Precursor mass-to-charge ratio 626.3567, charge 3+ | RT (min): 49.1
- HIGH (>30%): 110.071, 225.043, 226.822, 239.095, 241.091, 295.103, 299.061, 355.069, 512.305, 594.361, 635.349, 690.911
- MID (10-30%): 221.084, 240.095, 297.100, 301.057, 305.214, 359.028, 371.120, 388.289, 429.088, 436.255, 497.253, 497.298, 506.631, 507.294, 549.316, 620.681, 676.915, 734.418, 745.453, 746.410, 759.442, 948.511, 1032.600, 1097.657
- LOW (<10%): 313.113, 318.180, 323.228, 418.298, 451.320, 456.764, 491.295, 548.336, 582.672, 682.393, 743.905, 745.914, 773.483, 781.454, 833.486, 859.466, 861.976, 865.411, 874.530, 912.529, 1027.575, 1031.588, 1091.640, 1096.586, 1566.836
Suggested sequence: [+304.2071]-MAQVVDK[+304.2071]HQVN
Match probability: 0.99
Formula: C69[13C]14H139N19[15N]4O23S
Theoretical neutral mass: 1876.0486 Da
Share of listed intensity explained: 25%
Bond coverage: 8 of 10
Precursor neutral mass: 1876.048 Da
Fragment annotation: 110.071: imm(H); 305.214: intact tag; 436.255: b1; 456.764: y5-NH3++; 497.253: y4; 507.294: b2; 620.681: prec-NH3+++; 635.349: b3; 682.393: b7-NH3++; 690.911: b7++; 734.418: b4; 759.442: b8++; 833.486: b5; 912.529: y5-NH3; 948.511: b6

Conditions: Protease: trypsin. Acquisition was done on Orbitrap Fusion Lumos.